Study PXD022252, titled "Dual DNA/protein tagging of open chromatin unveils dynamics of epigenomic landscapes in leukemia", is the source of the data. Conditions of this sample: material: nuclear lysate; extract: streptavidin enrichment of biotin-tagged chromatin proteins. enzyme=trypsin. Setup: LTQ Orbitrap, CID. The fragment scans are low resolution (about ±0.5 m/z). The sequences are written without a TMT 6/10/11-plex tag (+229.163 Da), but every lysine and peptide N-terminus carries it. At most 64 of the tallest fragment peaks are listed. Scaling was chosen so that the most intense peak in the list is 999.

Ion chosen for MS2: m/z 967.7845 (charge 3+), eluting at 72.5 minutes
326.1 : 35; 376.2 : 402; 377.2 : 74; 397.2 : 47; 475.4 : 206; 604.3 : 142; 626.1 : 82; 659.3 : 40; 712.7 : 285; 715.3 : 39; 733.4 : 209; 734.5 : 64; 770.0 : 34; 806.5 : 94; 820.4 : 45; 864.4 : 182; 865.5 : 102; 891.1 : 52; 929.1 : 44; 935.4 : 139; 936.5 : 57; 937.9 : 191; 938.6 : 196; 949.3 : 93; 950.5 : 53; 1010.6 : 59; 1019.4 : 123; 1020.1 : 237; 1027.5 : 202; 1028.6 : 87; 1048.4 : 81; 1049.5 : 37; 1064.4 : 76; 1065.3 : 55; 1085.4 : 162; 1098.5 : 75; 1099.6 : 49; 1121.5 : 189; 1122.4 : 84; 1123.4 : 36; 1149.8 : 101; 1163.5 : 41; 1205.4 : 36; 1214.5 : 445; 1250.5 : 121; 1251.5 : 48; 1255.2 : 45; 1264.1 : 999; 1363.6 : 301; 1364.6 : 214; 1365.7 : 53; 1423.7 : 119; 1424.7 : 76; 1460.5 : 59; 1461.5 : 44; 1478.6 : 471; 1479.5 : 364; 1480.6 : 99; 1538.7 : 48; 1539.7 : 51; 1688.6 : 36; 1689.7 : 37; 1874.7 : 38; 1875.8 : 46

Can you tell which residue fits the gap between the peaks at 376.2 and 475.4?
Between the peaks lies a gap of 99.2, matching valine (V), for which the residue mass is 99.1.

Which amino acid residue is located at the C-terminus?
The residue is lysine (K).

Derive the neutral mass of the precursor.
2900.332 Da, which is the difference m/z − 1.00728 multiplied by 3.

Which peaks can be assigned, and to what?
y1 +K 376.2, y2 +V 475.4, y3 +E 604.3, y4 +E 733.4, y5 +M 864.4, y6 +Y 1027.5, y7 +A 1098.5, y10 +PLD 1423.7, y10++ 712.7, y11 +D 1538.7, y11++ 770.0, y13++ +EL 891.1, y16++ +EGE 1048.4, b4 659.3, b5 +M[Oxidation] 806.5, b6 +E 935.4, b8 +GE 1121.5, b9 +E 1250.5, b10 +L 1363.6, b11 +D 1478.6, b13 +PL 1688.6, b15 +DA 1874.7, b15++ 937.9, b16++ +Y 1019.4, b17++ +M 1085.4, b18++ +E 1149.8, b19++ +E 1214.5, y4-H2O 715.3, b11-H2O 1460.5, b15-H2O++ 929.1, y1 iso1 377.2, y4 iso1 734.5, y5 iso1 865.5, b6 iso1 936.5, y6 iso1 1028.6, y7 iso1 1099.6, b8 iso1 1122.4, b9 iso1 1251.5, b10 iso1 1364.6, y10 iso1 1424.7, b11-H2O iso1 1461.5, b11 iso1 1479.5, y11 iso1 1539.7, b13 iso1 1689.7, b15 iso1 1875.8

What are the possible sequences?
EGNEM[Oxidation]EGEELDPLDAYMEEVK (confident, 99%)